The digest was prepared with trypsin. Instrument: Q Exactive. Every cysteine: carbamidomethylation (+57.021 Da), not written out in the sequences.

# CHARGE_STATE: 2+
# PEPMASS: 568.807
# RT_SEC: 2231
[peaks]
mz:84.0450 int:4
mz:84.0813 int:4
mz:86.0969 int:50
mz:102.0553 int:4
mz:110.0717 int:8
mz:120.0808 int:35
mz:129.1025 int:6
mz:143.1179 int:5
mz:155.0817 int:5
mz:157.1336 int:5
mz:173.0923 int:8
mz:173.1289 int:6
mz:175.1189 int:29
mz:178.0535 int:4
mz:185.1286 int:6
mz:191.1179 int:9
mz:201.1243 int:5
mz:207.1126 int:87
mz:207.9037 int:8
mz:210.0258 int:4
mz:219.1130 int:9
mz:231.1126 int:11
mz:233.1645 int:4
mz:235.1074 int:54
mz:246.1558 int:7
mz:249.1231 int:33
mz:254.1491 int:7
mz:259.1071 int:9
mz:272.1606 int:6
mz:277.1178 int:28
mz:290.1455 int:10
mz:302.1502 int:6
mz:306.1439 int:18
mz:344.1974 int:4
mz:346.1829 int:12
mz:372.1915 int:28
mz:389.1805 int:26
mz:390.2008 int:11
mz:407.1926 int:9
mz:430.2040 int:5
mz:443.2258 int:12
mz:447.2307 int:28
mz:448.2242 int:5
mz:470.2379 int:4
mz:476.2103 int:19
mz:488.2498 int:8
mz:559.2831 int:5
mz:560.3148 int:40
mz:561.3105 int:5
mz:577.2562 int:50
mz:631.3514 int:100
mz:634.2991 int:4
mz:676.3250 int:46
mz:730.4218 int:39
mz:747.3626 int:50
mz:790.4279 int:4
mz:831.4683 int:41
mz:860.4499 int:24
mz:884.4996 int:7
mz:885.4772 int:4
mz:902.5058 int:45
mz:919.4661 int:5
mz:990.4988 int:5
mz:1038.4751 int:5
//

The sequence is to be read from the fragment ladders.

The 2+ precursor ion, m/z 568.807, has neutral mass 1135.599 Da.

y series (read from the C-terminus; start 19.018, water plus a proton):
y1 175.1189: +156.1011 = R
y3 346.1829: +171.0640 = a mass that would fit G + N
y4 447.2307: +101.0478 = T
y5 560.3148: +113.0841 = L/I
y6 631.3514: +71.0366 = A
y7 730.4218: +99.0704 = V
y8 831.4683: +101.0465 = T
y9 902.5058: +71.0375 = A
Last y ion to MH+: 234.10 = a mass that would fit A + Y, or F + S, or H + P

b ladder, starting at 1.007 for a proton, read from the N-terminus:
b2 235.1074: +234.1001 = a mass that would fit A + Y, or F + S, or H + P
b3 306.1439: +71.0365 = A
b4 407.1926: +101.0487 = T

Result: {234.1001}ATVALT{171.0640}R, incomplete where a mass is shown. L is written for L/I.

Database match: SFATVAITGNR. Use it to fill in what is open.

234.1001 Da is SF, whose residues add up to 234.100.
171.0640 Da is GN, whose residues add up to 171.064.
Its calculated mass is 1135.599 Da, and the precursor gives 1135.599.

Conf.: confident
Peak annotations: 86.0969: imm. L/I, 120.0808: imm. F, 155.0817: int(AT-H2O), 157.1336: int(AI-CO), 173.0923: int(AT), 173.1289: int(TV-CO), 175.1189: y1, 185.1286: int(AI), 191.1179: int(FA-CO), 201.1243: int(TV), 207.1126: a2, 219.1130: int(FA), 235.1074: b2, 254.1491: int(ATV-H2O), 272.1606: int(ATV), 306.1439: b3, 346.1829: y3, 389.1805: b4-H2O, 407.1926: b4, 430.2040: y4-NH3, 447.2307: y4, 488.2498: b5-H2O, 559.2831: b6-H2O, 560.3148: y5, 631.3514: y6, 730.4218: y7, 831.4683: y8, 884.4996: y9-H2O, 885.4772: y9-NH3, 902.5058: y9
Looks chimeric with: EFLAVTGEDR (2+), giving 277.1178: b2, 290.1455: y2, 390.2008: b3, 476.2103: y4, 577.2562: y5, 676.3250: y6, 747.3626: y7, 860.4499: y8